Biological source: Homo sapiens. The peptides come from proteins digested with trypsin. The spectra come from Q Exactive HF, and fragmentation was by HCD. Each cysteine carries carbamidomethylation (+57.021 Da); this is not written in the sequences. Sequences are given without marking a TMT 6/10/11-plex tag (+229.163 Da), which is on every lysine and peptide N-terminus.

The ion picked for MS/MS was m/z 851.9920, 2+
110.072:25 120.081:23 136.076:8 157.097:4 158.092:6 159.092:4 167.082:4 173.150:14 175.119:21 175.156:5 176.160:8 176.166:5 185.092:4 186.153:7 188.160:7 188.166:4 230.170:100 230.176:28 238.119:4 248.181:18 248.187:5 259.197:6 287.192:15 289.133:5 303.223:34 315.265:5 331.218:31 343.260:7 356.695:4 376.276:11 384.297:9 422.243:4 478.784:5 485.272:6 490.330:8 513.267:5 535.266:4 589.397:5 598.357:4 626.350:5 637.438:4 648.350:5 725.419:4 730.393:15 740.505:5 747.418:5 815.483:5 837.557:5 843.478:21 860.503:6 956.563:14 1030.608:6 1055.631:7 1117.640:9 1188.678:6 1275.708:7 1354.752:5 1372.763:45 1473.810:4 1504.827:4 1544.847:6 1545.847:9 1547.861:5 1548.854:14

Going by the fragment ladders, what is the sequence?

The neutral mass of the precursor (m/z 851.9920, 2+) is 1701.969 Da.

y ladder from the C-terminus, baseline water + proton = 19.018:
y1 175.119: +156.101 = R
y ion 535.266: +360.147 = a gap of unknown composition
y ion 648.350: +113.084 = L/I
y ion 747.418: +99.068 = V
y ion 860.503: +113.085 = L/I
y ion 1030.608: +170.105 = a gap consistent with A + V, or G + L/I
y ion 1117.640: +87.032 = S
y ion 1188.678: +71.038 = A
y ion 1275.708: +87.030 = S
y ion 1372.763: +97.055 = P
What remains between the final y ion and the whole peptide (MH+)? 330.21 = T with the terminal +229.16

b series (read from the N-terminus; start 1.007, a proton):
b1 331.218: +330.211 = T with the terminal +229.16
b ion 730.393: +399.175 = a gap of unknown composition
b ion 843.478: +113.085 = L/I
b ion 956.563: +113.085 = L/I
b ion 1055.631: +99.068 = V

Joining the ladders at b 730.393 and y 1030.608: 57.02 = G

From these steps alone: TPSASGLLVL[360.147]R. I and L are not distinguished.

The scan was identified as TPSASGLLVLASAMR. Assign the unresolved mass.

ASAM accounts for the 360.147 gap (calc. 360.147).
Total: 1701.965 Da calculated, 1701.969 Da from the precursor.

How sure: 0.99
Assignments: 158.092 y1-NH3; 175.119 y1; 230.170 whole tag; 289.133 y2-NH3; 303.223 a1; 331.218 b1; 422.243 y8-NH3(2+); 478.784 y9-NH3(2+); 513.267 internal-PSASGL; 535.266 y5; 648.350 y6; 730.393 b6; 747.418 y7; 815.483 a7; 843.478 b7; 860.503 y8; 956.563 b8; 1030.608 y10; 1055.631 b9; 1117.640 y11; 1188.678 y12; 1275.708 y13; 1354.752 y14-H2O; 1372.763 y14